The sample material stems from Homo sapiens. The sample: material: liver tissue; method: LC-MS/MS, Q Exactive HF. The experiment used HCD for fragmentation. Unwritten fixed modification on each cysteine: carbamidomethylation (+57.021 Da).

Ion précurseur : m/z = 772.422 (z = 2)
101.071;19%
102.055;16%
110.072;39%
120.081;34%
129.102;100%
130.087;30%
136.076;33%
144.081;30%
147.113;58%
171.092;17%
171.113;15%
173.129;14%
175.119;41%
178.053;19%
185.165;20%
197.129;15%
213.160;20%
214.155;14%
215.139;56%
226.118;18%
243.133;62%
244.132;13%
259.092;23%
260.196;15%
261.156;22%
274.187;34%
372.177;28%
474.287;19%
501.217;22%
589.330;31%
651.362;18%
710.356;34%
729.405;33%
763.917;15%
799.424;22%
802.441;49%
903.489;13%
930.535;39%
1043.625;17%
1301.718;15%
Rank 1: LEEELKNVTNNLK, 99%
Modifications: none
Elemental formula: C66H114N18O24
Matched intensity: 52%
Cleavages seen: 8 of 12
Measured neutral mass: 1542.829 Da
Peak identities:
- y(1), 147.11
- y(2), 260.20
- y(5), 589.33
- y(7), 802.44
- y(8), 930.54
- y(9), 1043.63
- y(11), 1301.72
- y(11)²⁺, 651.36
- b(2), 243.13
- b(3), 372.18
- b(4), 501.22
- y(1)-H2O, 129.10
- y(1)-NH3, 130.09
- a(2), 215.14
- precursor-NH3²⁺, 763.92
- int EE, 259.09
- immonium E, 102.06